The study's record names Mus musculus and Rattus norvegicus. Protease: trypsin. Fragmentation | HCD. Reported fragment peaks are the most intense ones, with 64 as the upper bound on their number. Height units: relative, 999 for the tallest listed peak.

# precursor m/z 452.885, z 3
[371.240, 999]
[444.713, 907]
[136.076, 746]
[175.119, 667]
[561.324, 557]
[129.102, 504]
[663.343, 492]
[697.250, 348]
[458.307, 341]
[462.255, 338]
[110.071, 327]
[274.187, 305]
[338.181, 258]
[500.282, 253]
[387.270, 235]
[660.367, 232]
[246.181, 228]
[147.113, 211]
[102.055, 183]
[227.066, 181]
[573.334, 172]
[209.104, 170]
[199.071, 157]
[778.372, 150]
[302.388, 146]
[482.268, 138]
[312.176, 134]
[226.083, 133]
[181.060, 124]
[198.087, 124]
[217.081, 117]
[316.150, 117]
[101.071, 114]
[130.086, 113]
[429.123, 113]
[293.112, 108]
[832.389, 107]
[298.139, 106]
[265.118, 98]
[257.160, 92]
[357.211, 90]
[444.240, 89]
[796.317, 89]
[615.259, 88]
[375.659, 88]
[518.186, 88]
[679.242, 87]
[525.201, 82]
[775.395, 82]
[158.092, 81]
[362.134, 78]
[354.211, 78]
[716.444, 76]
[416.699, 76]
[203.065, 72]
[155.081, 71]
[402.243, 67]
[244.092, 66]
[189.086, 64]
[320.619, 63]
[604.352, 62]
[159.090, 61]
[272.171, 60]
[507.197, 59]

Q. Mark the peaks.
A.
ion	m/z
y_1	147.113
y_2	246.181
y_4	462.255
y_5	561.324
b_2	209.104
b_6	525.201
b_7++	320.619
b_8	697.250
b_9	796.317
y_1-H2O	129.102
y_1-NH3	130.086
y_3-H2O	357.211
y_4-H2O	444.240
b_6-H2O	507.197
b_8-H2O	679.242
VSQ[+0.9840]-H2O internal	298.139
VSQ[+0.9840] internal	316.150
immonium H	110.071

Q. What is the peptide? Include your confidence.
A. AHSDGGDGVVSQ[+0.9840]VK, very strong, 98%

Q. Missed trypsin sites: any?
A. There are none.

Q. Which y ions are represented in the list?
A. y1, y2, y4 and y5.